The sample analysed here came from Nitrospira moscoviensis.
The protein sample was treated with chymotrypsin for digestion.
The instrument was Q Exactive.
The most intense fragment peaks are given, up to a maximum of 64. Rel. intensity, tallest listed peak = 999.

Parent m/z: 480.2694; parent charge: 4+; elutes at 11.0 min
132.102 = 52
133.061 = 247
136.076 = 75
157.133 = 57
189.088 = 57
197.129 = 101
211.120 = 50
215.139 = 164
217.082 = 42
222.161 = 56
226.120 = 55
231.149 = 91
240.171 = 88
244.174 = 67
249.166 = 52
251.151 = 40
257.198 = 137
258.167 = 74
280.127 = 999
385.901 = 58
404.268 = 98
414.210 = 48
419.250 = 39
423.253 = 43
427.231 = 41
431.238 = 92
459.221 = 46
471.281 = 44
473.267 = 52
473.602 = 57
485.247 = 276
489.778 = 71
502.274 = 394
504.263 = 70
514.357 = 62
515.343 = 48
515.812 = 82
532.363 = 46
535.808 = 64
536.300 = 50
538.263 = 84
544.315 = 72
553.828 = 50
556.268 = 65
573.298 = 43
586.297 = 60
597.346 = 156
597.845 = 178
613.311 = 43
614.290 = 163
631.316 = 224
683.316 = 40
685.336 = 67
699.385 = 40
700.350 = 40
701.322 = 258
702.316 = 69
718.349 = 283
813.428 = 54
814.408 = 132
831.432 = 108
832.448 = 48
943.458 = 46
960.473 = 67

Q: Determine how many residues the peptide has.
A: A total of 17 residues.

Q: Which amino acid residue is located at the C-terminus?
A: N, asparagine.

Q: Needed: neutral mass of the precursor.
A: It is 1917.048 Da, since (m/z − 1.00728) × 4 gives that value.

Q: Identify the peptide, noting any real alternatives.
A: KKKFPSNKELSEARAAN
Estimated probability: 0.99

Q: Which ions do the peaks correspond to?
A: 502.274 is y5, 718.349 is y7, 485.247 is y5-NH3, 701.322 is y7-NH3, 133.061 is y1, 631.316 is y6, 614.290 is y6-NH3, 257.198 is b2, 814.408 is y8-NH3, 831.432 is y8, 404.268 is internal-KKF, 431.238 is y4, 240.171 is b2-NH3, 258.167 is b4-NH3++, 544.315 is b9++, 685.336 is y13-NH3++, 960.473 is y9, 535.808 is b9-NH3++, 514.357 is b4-H2O, 189.088 is internal-SE-CO, 813.428 is y8-H2O, 414.210 is y4-NH3, 459.221 is internal-SNKE, 532.363 is b4, 943.458 is y9-NH3, 471.281 is b8-NH3++, 613.311 is y6-H2O, 217.082 is internal-SE, 427.231 is internal-PSNK

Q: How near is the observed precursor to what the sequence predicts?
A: The m/z calculates to 480.2681, so the error is +2.8 ppm.

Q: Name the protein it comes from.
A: Putative Outer membrane protein, OmpA/MotB family (NITMOv2_0198, A0A0K2G6R5), residues 354 to 370.

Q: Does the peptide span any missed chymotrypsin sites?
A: The missed-cleavage count is 1, with no cut after L10.

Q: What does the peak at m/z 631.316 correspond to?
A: m/z 631.316 is assigned as y6, that is, the last 6 residues (EARAAN), charge 1+.